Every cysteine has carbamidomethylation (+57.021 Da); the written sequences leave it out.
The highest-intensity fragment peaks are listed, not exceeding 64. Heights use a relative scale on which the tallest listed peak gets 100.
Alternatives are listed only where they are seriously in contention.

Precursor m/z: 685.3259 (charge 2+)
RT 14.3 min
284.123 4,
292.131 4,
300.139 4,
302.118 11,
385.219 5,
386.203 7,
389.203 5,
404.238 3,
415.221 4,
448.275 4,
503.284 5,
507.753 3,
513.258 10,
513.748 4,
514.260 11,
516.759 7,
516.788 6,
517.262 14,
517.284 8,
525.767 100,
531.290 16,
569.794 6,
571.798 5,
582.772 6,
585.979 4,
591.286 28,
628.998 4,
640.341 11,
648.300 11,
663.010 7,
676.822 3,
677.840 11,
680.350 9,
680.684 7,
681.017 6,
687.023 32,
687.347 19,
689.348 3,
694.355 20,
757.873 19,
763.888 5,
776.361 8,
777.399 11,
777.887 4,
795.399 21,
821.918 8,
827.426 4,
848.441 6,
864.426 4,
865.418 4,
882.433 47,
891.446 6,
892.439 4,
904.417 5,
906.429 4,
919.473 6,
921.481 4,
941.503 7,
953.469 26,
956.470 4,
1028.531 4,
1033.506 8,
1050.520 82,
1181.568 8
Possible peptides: {"STMPASTYQQQK": "strong, 90%"}
PTMs: none; Theoretical neutral mass: 1368.6344 Da; Observed mass: 1368.637 Da
Explained peaks:
| m/z | ion |
|---|---|
| 531.290 | y4 |
| 694.355 | y5 |
| 795.399 | y6 |
| 882.433 | y7 |
| 953.469 | y8 |
| 1050.520 | y9 |
| 525.767 | y9++ |
| 1181.568 | y10 |
| 591.286 | y10++ |
| 385.219 | y3-H2O |
| 386.203 | y3-NH3 |
| 514.260 | y4-NH3 |
| 777.399 | y6-H2O |
| 389.203 | y6-H2O++ |
| 864.426 | y7-H2O |
| 865.418 | y7-NH3 |
| 1033.506 | y9-NH3 |
| 516.759 | y9-H2O++ |
| 582.772 | y10-NH3++ |
| 302.118 | b3-H2O |
| 292.131 | a3 |
| 676.822 | precursor-NH3++ |
| 300.139 | int MPA |
| 648.300 | int PASTYQ |

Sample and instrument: Organism(s): Adineta vaga. The sample: material: whole animal soluble protein extract. Cleavage enzyme: trypsin. The measurements were made on timsTOF Pro.